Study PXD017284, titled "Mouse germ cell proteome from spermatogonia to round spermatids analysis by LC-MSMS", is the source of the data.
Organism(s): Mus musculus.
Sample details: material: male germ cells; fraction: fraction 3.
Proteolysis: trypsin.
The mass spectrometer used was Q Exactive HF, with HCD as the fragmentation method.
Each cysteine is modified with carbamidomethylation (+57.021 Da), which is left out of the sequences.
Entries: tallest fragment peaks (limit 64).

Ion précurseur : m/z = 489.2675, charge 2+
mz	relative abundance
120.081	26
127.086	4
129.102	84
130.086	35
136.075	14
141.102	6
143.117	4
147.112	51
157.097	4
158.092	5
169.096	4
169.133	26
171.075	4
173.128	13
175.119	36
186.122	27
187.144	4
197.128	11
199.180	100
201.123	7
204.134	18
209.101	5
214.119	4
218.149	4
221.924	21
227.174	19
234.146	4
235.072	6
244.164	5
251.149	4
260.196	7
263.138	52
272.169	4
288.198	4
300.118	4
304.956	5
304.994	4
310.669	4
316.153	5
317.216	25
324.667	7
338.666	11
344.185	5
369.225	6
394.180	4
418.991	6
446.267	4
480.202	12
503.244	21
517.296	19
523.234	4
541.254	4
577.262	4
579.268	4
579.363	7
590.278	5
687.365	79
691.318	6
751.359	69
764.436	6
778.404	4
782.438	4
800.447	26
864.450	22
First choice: ILSM[Oxidation]AEGIK (99%)
Modified residues: oxidation on M4; Chemical formula: C42H76N10O14S; Calculated monoisotopic mass: 976.5263 Da; Mass error: -6.0 ppm; Intensity explained: 54%; Bonds covered: 7 of 8; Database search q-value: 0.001; Source protein: CDKN2A-interacting protein (Cdkn2aip, Q8BI72); Residues: 93-101
Fragment annotation: y1-H2O = 129.102 | y1-NH3 = 130.086 | y1 = 147.112 | a2 = 199.180 | b2 = 227.174 | y2 = 260.196 | y3 = 317.216 | y4 = 446.267 | y5 = 517.296 | y7-CH4SO = 687.365 | y7 = 751.359 | y8-CH4SO = 800.447 | y8 = 864.450